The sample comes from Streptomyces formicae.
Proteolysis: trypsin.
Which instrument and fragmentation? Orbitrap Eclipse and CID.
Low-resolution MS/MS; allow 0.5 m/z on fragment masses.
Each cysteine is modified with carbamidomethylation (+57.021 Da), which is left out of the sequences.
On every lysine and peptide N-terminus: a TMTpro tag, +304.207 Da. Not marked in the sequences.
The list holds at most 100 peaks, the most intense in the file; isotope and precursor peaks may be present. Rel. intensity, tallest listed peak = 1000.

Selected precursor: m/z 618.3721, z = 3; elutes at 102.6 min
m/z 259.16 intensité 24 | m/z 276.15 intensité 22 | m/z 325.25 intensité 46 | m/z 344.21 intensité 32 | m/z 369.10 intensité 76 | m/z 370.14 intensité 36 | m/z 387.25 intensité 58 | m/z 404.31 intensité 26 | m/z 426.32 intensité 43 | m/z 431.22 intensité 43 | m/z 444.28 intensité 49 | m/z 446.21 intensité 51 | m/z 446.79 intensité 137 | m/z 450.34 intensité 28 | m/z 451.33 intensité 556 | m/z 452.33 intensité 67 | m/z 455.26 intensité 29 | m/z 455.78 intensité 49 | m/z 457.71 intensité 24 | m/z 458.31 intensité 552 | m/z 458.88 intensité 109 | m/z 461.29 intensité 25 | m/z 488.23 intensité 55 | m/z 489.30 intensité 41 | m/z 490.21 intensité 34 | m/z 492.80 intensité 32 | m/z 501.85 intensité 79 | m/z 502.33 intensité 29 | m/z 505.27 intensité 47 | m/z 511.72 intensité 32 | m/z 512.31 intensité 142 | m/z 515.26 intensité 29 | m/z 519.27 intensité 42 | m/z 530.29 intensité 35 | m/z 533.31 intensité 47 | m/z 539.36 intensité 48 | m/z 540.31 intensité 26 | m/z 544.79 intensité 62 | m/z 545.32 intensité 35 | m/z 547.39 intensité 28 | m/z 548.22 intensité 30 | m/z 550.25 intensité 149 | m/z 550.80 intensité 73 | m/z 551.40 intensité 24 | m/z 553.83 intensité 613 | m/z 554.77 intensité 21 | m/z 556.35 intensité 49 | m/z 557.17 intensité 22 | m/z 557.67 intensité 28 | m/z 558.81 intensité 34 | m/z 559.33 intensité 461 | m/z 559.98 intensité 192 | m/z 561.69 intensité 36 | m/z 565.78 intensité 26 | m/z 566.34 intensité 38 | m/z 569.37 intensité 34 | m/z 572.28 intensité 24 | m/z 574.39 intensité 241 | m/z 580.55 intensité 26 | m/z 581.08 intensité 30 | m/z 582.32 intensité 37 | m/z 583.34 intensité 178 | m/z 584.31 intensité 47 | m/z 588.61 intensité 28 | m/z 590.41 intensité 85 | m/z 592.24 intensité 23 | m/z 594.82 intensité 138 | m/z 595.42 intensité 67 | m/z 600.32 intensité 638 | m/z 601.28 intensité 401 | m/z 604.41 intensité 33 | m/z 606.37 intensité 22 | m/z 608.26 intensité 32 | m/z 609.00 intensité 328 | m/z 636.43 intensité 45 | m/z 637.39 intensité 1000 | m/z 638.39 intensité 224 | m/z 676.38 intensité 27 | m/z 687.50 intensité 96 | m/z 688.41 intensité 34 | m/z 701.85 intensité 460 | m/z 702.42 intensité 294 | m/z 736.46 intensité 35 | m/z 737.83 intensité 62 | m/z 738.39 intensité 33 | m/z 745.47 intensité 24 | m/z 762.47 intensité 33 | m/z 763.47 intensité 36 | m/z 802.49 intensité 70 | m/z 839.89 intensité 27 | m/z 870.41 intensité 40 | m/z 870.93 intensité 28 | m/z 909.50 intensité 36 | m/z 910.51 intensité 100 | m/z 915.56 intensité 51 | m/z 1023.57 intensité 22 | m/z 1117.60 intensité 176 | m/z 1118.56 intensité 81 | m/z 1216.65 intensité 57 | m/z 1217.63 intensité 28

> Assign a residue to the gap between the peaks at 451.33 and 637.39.
The gap comes to 186.06. The residue that fits is tryptophan (W), residue mass 186.08.

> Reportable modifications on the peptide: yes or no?
No reportable modification.

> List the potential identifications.
GLLVDISDVWK [99%]

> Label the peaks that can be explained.
y2 637.39, y1 451.33, b6^2 458.31, b8^2 559.33, b10^2 701.85, b9^2 609.00, y2 M+1 638.39, b8 1117.60, b8-H2O^2 550.25, b4 687.50, b8 M+1 1118.56, b5 802.49, y1 M+1 452.33, b9 1216.65, b6 915.56, y3 736.46, b4 M+1 688.41, b9 M+1 1217.63

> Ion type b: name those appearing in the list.
b4, b5, b6, b8, b9 and b10.

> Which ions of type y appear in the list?
y1, y2 and y3.

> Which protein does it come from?
Putative ABC transporter solute-binding protein (KY5_0887c, A0A291Q342), residues 108 to 118.

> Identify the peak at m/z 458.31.
Assignment for m/z 458.31: b6^2, i.e. the first 6 residues (GLLVDI), charge 2+.